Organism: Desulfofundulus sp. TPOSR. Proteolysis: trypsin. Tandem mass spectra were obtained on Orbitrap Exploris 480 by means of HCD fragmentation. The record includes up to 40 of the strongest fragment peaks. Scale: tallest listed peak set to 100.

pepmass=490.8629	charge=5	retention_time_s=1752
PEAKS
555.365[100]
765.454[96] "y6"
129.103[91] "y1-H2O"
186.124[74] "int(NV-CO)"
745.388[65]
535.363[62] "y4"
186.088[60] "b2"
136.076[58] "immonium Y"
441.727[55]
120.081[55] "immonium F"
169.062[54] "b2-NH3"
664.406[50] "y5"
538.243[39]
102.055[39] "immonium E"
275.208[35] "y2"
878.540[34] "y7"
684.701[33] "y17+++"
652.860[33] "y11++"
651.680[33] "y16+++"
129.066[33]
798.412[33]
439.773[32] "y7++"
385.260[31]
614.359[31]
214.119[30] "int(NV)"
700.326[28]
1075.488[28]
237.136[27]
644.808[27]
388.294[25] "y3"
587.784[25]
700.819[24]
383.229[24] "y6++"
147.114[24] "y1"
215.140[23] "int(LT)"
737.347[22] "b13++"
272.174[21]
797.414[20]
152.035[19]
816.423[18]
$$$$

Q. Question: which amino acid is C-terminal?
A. It is lysine (K).

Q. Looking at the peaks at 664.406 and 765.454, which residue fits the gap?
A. The peaks are 101.048 apart, matching threonine (T) with residue mass 101.048.

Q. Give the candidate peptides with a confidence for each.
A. GQNVVGYKHYPDDVLTEFIKK 0.99